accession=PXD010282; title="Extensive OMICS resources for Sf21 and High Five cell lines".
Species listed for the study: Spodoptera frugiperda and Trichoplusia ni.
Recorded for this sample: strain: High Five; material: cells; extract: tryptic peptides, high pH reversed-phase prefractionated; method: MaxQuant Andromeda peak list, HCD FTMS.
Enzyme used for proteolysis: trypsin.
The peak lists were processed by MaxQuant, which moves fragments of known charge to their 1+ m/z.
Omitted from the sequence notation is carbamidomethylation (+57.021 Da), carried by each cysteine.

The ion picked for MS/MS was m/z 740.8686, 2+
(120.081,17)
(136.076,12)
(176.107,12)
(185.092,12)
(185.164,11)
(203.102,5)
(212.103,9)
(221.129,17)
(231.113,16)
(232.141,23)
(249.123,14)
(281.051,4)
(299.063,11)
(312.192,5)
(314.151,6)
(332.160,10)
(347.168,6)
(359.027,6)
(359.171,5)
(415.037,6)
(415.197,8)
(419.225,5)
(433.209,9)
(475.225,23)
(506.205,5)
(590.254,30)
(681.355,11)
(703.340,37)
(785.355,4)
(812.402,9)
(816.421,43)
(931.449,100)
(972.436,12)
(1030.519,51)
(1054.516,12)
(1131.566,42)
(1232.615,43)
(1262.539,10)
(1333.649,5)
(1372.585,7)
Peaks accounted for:
mz,ion
232.141,y2
347.168,y3
475.225,y4
590.254,y5
703.340,y6
816.421,y7
931.449,y8
1030.519,y9
1131.566,y10
1232.615,y11
249.123,b2
231.113,b2-H2O
332.160,b3-H2O
433.209,b4-H2O
221.129,a2
185.092,int(TT-H2O)
203.102,int(TT)
120.081,immonium F
Putative IDs: {"FTTTVDLLDQN(deam)GR": "99%"}
Mods: deamidation on N11; Formula: C63H101N17O24; Precursor mass error: +1.4 ppm; Intensity explained: 74%; Backbone bonds with an ion: 10 of 12; Protein: Protein argonaute-2-like (LOC113497680, A0A7E5VYF7); Protein positions: 347-359; Order not shown by the fragments: F1-T2, G12-R13